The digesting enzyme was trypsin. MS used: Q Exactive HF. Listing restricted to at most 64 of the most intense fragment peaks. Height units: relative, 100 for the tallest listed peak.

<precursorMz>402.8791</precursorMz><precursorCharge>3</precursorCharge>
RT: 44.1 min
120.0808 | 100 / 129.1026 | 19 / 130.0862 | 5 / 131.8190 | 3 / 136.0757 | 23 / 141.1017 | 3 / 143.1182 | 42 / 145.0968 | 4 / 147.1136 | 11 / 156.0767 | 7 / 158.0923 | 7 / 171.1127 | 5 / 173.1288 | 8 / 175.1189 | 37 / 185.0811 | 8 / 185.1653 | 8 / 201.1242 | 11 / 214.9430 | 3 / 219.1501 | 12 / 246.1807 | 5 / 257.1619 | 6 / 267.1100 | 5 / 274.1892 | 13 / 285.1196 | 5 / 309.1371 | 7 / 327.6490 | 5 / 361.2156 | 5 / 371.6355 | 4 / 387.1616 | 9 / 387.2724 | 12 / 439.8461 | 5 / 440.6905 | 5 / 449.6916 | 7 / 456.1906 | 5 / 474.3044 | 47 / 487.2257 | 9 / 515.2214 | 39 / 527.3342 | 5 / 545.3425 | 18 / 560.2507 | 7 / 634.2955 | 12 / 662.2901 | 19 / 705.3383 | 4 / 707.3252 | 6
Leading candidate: DRDQFASLVR - high, 99%
Chemical formula: C51H83N17O17; Precursor mass error: +0.2 ppm; Intensity explained: 62%; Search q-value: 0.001
Ion assignments:
120.0808 | 100 "Imm-F" / 129.1026 | 19 "?" / 130.0862 | 5 "?" / 131.8190 | 3 "?" / 136.0757 | 23 "?" / 141.1017 | 3 "?" / 143.1182 | 42 "?" / 145.0968 | 4 "?" / 147.1136 | 11 "?" / 156.0767 | 7 "?" / 158.0923 | 7 "y1-NH3" / 171.1127 | 5 "?" / 173.1288 | 8 "SL-CO internal" / 175.1189 | 37 "y1" / 185.0811 | 8 "b3-H2O^2" / 185.1653 | 8 "?" / 201.1242 | 11 "SL internal" / 214.9430 | 3 "?" / 219.1501 | 12 "?" / 246.1807 | 5 "?" / 257.1619 | 6 "y2-NH3" / 267.1100 | 5 "?" / 274.1892 | 13 "y2" / 285.1196 | 5 "?" / 309.1371 | 7 "?" / 327.6490 | 5 "?" / 361.2156 | 5 "?" / 371.6355 | 4 "?" / 387.1616 | 9 "b3" / 387.2724 | 12 "y3" / 439.8461 | 5 "?" / 440.6905 | 5 "?" / 449.6916 | 7 "?" / 456.1906 | 5 "?" / 474.3044 | 47 "y4" / 487.2257 | 9 "a4" / 515.2214 | 39 "b4" / 527.3342 | 5 "y5-H2O" / 545.3425 | 18 "y5" / 560.2507 | 7 "?" / 634.2955 | 12 "a5" / 662.2901 | 19 "b5" / 705.3383 | 4 "?" / 707.3252 | 6 "?"